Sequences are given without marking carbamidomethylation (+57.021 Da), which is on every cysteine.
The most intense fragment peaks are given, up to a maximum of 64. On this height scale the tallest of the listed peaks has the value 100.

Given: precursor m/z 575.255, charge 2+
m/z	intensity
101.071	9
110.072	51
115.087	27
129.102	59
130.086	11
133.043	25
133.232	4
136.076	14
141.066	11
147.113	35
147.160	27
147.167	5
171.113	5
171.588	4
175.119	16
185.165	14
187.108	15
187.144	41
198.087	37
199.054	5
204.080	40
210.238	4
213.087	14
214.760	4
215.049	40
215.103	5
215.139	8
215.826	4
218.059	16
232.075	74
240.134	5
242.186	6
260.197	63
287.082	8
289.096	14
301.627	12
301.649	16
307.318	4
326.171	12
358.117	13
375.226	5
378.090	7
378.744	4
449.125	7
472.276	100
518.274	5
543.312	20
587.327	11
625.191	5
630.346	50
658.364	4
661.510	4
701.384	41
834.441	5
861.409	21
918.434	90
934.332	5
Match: ACGCASAPDIK
Estimated confidence: very high
Modified residues: only the fixed ones
Molecular formula: C45H76N14O17S2
Share of listed intensity explained: 61%
Bond coverage: 9 of 10
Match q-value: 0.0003
Protein: Tenascin isoform X1 (tnc.L, A0A1L8F6G5)
Organism: Xenopus laevis
Observed mass: 1148.495 Da
Order not shown by the fragments: A1-C2
Annotated peaks:
129.102 → y1-H2O
130.086 → y1-NH3
133.043 → imm C(cam)
147.113 → y1
204.080 → a2
213.087 → PD internal
218.059 → CG internal
232.075 → b2
242.186 → y2-H2O
260.197 → y2
289.096 → b3
326.171 → PDI internal
375.226 → y3
378.090 → CGC internal
449.125 → b4
472.276 → y4
543.312 → y5
630.346 → y6
701.384 → y7
861.409 → y8
918.434 → y9

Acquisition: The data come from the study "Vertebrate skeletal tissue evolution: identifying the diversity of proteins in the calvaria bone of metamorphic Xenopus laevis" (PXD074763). This sample is of Xenopus laevis origin. The sample: material: calvaria bone (frontoparietal); time: stage NF60 (metamorphic tadpole). The proteins had been digested by trypsin. Instrument of acquisition: Q Exactive HF-X. Charge deconvolution was applied to those fragments whose charge was readable.